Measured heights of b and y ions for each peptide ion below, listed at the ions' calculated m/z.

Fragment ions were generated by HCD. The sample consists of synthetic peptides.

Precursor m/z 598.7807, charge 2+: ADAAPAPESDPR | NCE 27
187.071 6 b2
258.108 53 b3
272.172 58 y2
329.146 22 b4
350.667 8 y6^2+
426.198 2 b5
434.712 28 y8^2+
470.230 4 y9^2+
474.231 1 y4
497.235 5 b6
505.749 1 y10^2+
563.262 1 y11^2+
700.326 22 y6
771.363 4 y7
868.416 100 y8
925.390 3 b10
939.453 2 y9
1010.490 1 y10

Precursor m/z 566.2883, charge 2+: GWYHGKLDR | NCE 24
175.119 61 y1
244.108 50 b2
301.130 4 b5^2+
363.206 65 y6^2+
403.230 14 y3
407.171 5 b3
444.738 100 y7^2+
544.230 27 b4
588.346 77 y5
725.405 64 y6
888.469 30 y7
957.458 51 b8

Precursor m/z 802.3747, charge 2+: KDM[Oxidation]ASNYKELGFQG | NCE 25
204.098 37 y2
244.129 11 b2
351.166 18 y3
391.165 11 b3
408.188 14 y4
462.202 13 b4
521.272 16 y5
549.234 18 b5
598.784 11 b10^2+
700.829 30 b12^2+
764.859 100 b13^2+
778.409 12 y7
826.340 20 b7
954.435 13 b8
1083.478 21 b9
1196.562 34 b10
1253.583 15 b11

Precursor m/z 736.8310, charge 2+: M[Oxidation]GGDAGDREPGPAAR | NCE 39
175.119 46 y1
205.064 5 b2
246.156 5 y2
262.086 2 b3
317.193 2 y3
377.113 3 b4
414.246 7 y4
427.236 59 y8^2+
471.267 8 y5
484.749 3 y9^2+
513.260 7 y10^2+
548.778 100 y11^2+
568.320 97 y6
606.292 2 y12^2+
620.198 1 b7
634.803 3 y13^2+
663.313 26 y14^2+
697.363 20 y7
905.342 2 b9
1059.416 2 b11

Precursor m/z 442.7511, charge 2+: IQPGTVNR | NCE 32
175.119 8 y1
242.150 15 b2
322.180 20 y6^2+
388.230 3 y3
489.278 4 y4
546.299 10 y5
643.352 100 y6

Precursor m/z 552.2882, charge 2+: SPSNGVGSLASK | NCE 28
147.113 55 y1
185.092 59 b2
234.145 34 y2
272.124 20 b3
305.182 18 y3
386.167 19 b4
460.246 8 y10^2+
508.772 100 y11^2+
542.257 11 b6
562.320 69 y6
718.409 51 y8
832.452 27 y9
919.484 64 y10
957.464 15 b11